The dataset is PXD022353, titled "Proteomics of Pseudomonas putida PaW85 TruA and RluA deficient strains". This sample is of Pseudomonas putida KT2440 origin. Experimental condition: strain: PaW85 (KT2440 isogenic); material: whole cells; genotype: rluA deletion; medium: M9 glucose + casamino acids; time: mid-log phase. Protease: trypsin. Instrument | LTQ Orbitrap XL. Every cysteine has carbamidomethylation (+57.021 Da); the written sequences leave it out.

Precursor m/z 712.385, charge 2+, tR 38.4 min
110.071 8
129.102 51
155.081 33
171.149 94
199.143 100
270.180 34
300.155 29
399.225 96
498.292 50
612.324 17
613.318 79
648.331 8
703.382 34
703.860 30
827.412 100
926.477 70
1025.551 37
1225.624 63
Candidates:
- VVAEVVSQGRHDK, probability 0.99
Calculated monoisotopic mass: 1422.7579 Da
Intensity explained: 96%
Bond coverage: 6 of 12
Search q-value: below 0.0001
Protein: Large ribosomal subunit protein bL21 (rplU, Q88Q10)
Residues: 60-72
Organism: Pseudomonas putida
Observed mass: 1422.755 Da
Stretches of unproven order: S7-Q8, G9-K13
Identified fragments: {"immonium H": 110.07, "y1-H2O": 129.10, "a2": 171.15, "b2": 199.14, "b3": 270.18, "internal VAE": 300.16, "b4": 399.23, "b5": 498.29, "y5": 612.32, "y11^2+": 613.32, "precursor-H2O^2+": 703.38, "precursor-NH3^2+": 703.86, "y7": 827.41, "y8": 926.48, "y9": 1025.55, "y11": 1225.62}